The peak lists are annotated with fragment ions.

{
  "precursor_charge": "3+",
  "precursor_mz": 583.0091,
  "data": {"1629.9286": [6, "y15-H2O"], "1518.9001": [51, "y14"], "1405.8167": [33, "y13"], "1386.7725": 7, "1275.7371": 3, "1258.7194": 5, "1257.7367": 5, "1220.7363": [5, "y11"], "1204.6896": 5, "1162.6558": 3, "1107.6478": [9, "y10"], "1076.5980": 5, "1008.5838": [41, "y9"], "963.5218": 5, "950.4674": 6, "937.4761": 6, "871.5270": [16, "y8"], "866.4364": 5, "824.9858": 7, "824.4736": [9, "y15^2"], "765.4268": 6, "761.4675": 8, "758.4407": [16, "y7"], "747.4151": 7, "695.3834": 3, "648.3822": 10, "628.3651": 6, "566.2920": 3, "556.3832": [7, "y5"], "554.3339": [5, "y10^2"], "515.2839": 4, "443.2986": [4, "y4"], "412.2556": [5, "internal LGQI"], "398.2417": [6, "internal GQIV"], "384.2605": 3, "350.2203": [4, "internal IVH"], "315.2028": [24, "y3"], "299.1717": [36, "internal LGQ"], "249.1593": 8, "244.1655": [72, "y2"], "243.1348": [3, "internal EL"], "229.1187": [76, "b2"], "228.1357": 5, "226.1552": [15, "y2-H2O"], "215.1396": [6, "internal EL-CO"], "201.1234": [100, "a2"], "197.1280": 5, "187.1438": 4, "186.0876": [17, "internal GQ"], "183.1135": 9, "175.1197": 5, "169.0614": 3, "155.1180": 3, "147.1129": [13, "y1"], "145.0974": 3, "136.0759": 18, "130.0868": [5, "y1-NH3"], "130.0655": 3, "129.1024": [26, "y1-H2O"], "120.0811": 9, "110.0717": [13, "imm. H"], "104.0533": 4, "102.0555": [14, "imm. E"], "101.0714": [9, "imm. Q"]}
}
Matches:
* VELGQIVHLSDLKAPK: very high
Modifications: none; Molecular formula: C79H135N21O23; Monoisotopic mass: 1746.0040 Da; Mass error: +0.9 ppm; Matched intensity: 77%; Bond coverage: 13 of 15; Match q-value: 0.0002; Stretches of unproven order: G4-Q5, S10-D11

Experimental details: Digestion protease: trypsin. Acquisition instrument: Orbitrap Fusion. Fragment peaks have been charge-reduced to 1+ wherever their charge could be determined.